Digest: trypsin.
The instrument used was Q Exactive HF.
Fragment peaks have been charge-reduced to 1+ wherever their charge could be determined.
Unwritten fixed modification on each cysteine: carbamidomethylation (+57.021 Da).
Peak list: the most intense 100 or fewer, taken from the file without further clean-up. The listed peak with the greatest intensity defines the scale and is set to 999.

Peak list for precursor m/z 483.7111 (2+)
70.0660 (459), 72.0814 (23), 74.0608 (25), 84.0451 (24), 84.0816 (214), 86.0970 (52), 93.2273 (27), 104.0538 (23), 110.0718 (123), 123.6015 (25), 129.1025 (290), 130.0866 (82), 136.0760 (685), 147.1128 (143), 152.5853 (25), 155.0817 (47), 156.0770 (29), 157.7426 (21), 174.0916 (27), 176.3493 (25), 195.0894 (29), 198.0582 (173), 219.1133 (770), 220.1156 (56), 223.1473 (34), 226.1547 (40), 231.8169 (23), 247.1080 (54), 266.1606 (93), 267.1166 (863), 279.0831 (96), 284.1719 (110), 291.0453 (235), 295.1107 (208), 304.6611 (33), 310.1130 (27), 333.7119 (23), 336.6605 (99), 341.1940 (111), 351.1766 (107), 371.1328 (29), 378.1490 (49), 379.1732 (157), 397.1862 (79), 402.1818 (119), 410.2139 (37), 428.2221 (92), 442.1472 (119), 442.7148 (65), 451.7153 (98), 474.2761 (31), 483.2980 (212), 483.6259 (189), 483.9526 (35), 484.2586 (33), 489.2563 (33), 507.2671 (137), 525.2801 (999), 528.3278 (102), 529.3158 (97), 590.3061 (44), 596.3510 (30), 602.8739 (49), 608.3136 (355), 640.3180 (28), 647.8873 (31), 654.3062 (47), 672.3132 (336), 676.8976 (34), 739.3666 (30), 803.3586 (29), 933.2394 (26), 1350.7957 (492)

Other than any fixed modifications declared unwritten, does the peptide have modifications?
Yes; oxidation on M3.

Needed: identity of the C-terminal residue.
K, that is, lysine.

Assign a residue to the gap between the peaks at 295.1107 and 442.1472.
The residue matching the gap of 147.0365 is methionine (M) with oxidation, residue mass 147.0354.

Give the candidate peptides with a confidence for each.
YMM[Oxidation]PSGHK
Estimated probability: 99%
Competing matches: nothing close

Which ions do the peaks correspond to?
ion	m/z
y5	525.2801
a2	267.1166
Y immonium	136.0760
P immonium	70.0660
y6-CH4SO	608.3136
y6	672.3132
y1-H2O	129.1025
K-NH3 immonium	84.0816
b2	295.1107
internal-PSGH	379.1732
y1	147.1128
y5-H2O	507.2671
H immonium	110.0718
b3	442.1472
y7²⁺	402.1818
y3	341.1940
y2	284.1719
y6²⁺	336.6605
parent-CH4SO²⁺	451.7153
internal-MM[Oxidation]	279.0831
y2-H2O	266.1606
y4	428.2221
y1-NH3	130.0866
b3-CH4SO	378.1490
y6-H2O	654.3062
y4-H2O	410.2139
y6-CH4SO²⁺	304.6611
y7	803.3586
internal-GH	195.0894
M immonium	104.0538

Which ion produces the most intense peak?
The peak at m/z 525.2801 is the ion y5, which here means the last 5 residues (PSGHK), charge 1+.